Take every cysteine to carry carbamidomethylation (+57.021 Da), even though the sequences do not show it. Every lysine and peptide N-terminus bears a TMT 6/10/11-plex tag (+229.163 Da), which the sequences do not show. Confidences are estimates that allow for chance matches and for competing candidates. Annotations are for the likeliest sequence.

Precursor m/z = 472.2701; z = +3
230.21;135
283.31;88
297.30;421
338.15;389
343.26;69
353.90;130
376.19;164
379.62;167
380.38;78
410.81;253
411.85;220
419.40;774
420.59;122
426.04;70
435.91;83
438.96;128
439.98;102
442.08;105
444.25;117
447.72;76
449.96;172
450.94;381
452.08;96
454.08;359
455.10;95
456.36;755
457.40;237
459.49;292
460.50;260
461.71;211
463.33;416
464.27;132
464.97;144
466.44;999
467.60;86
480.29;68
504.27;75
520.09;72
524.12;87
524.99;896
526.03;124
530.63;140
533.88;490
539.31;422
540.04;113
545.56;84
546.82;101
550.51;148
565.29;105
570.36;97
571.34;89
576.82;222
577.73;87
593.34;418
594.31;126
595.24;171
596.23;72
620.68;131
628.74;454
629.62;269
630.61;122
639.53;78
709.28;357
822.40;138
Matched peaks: 338.15: y2 +YR, 595.24: y4 +QE, 709.28: y5 +N, 822.40: y6 +L, 480.29: y7²⁺ +H, 343.26: b1 +L, 456.36: b2 +L, 593.34: b3 +H, 297.30: b3²⁺, 353.90: b4²⁺ +L, 410.81: b5²⁺ +N, 539.31: b7²⁺ +QE, 466.44: parent-H2O³⁺, 457.40: b2 iso1, 594.31: b3 iso1, 596.23: y4 iso1
Sequence: LLHLNQEYR
Est. probability: 99%
PTMs: only the fixed ones | Elemental formula: C61[13C]4H104N17[15N]O17 | Calculated mass: 1413.7931 Da | Mass error: -3.3 ppm | Intensity explained: 36% | Cleavages seen: 6 of 8 | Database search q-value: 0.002 | Protein match: 2-oxo-4-hydroxy-4-carboxy-5-ureidoimidazoline decarboxylase (Urad, M0RCU5) | Protein's organism: Rattus norvegicus | Precursor neutral mass: 1413.788 Da | Stretches of unproven order: Q6-E7, Y8-R9

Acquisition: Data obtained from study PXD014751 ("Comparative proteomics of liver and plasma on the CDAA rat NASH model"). The sample is from Rattus norvegicus. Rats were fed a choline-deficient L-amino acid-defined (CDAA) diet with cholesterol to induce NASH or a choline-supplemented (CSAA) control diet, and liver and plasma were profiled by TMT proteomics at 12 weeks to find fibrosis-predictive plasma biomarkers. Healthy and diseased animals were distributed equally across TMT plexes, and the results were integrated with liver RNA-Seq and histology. Digestion enzyme: trypsin. Fragment spectra were generated by CID and measured on Orbitrap Fusion Lumos. The fragment scans are low resolution (about ±0.5 m/z).